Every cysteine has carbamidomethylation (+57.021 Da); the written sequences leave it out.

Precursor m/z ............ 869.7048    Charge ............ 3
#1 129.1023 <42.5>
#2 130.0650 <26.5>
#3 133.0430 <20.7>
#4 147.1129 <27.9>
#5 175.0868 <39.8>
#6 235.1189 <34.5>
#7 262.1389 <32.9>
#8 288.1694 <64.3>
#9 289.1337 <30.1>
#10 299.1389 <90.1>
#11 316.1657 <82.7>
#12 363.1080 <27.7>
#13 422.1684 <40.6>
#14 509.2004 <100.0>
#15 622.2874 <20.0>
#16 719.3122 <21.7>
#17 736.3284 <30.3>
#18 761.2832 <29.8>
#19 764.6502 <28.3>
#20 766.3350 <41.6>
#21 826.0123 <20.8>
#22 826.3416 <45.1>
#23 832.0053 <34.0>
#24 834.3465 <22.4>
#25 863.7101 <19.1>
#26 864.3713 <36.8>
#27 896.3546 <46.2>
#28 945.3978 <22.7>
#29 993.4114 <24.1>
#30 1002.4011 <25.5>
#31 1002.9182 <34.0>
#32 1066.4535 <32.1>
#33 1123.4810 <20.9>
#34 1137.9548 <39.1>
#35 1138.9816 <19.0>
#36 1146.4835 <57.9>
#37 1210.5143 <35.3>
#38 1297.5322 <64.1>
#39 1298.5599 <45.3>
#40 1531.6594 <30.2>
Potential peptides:
* IW[Oxidation]CKDDQNPHSSNICNISCDK (likely)
Measured neutral mass: 2606.093 Da
Fragment matches: 147.1129 (y1), 262.1389 (y2), 422.1684 (y3), 509.2004 (y4), 622.2874 (y5), 736.3284 (y6), 896.3546 (y7), 1123.4810 (y9), 1210.5143 (y10), 1297.5322 (y11), 1531.6594 (y13), 766.3350 (y13++), 1002.4011 (y17++), 1066.4535 (y18++), 1146.4835 (y19++), 764.6502 (y19+++), 832.0053 (y20+++), 316.1657 (b2), 719.3122 (b5), 834.3465 (b6), 993.4114 (b16++), 129.1023 (y1-H2O), 1137.9548 (y19-NH3++), 288.1694 (a2), 863.7101 (prec-H2O+++), 235.1189 (PH internal), 289.1337 (CK internal), 363.1080 (W[Oxidation]C internal), 133.0430 (imm C(cam))

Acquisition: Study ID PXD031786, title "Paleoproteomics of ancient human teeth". Sample species: Homo sapiens. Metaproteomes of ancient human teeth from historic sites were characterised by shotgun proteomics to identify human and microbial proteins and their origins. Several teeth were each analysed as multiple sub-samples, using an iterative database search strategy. The sample: material: ancient tooth. Enzyme used for proteolysis: trypsin. Instrument = Orbitrap Exploris 480.